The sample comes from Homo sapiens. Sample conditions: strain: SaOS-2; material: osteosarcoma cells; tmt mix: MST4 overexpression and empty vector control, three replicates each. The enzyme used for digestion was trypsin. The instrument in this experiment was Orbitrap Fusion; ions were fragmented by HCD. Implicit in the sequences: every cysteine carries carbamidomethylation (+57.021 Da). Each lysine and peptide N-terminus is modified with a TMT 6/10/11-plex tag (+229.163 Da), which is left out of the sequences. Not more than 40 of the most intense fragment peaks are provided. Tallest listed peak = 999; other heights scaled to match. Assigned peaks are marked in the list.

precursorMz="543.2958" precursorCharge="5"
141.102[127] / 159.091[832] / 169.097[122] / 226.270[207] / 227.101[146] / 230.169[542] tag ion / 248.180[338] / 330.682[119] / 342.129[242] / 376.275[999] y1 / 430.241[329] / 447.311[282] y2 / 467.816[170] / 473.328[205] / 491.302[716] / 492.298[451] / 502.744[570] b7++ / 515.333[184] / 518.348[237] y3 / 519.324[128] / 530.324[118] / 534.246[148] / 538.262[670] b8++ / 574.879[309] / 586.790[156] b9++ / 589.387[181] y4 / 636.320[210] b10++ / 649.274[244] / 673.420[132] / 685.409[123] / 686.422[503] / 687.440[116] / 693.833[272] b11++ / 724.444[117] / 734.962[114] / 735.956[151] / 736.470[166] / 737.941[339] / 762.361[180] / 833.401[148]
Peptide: SREESADAPVDQNSVVIPAAAK
Probability: 0.90
Elemental formula: C110[13C]8H196N30[15N]2O40 | Cleavages seen: 9 of 21 | Observed mass: 2711.443 Da | Stretches of unproven order: S1-D7, Q12-P18